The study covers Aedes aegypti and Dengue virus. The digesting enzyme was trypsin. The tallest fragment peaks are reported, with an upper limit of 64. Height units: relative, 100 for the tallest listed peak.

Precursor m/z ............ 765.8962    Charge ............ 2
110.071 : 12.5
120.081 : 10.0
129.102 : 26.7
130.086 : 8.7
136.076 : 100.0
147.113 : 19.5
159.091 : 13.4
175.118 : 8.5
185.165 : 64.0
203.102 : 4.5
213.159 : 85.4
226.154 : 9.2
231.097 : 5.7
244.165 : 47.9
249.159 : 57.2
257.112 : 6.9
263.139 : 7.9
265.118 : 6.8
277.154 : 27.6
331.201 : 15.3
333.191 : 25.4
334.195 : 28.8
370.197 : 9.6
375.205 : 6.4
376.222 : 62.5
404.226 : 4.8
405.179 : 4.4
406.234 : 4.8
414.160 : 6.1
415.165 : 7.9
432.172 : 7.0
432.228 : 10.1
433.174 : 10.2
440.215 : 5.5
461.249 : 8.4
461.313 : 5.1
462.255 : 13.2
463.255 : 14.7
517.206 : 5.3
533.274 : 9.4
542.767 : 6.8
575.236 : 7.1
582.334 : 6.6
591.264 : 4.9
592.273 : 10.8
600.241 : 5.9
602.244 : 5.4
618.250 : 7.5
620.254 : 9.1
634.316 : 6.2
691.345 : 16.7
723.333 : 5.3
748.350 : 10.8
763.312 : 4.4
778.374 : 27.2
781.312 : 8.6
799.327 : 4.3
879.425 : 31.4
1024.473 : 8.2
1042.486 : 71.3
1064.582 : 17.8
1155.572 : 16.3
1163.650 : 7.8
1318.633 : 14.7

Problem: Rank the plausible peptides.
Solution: LVYIYTSGTTGMPK
How sure: 0.99

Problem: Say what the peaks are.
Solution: 147.11 [y1]; 244.17 [y2]; 375.21 [y3]; 432.23 [y4]; 533.27 [y5]; 634.32 [y6]; 691.35 [y7]; 778.37 [y8]; 879.43 [y9]; 440.22 [y9^2]; 1042.49 [y10]; 1155.57 [y11]; 1318.63 [y12]; 213.16 [b2]; 376.22 [b3]; 129.10 [y1-18]; 130.09 [y1-17]; 226.15 [y2-18]; 1024.47 [y10-18]; 185.17 [a2]; 203.10 [int. TT]; 249.16 [int. YI-28]; 263.14 [int. VY]; 265.12 [int. YT]; 277.15 [int. YI]; 136.08 [Y immonium]

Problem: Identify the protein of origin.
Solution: Very long-chain fatty acid transport protein (AaeL_AAEL008144, Q16ZN2, Aedes aegypti), residues 267 to 280; number of other genes with the same peptide: 1.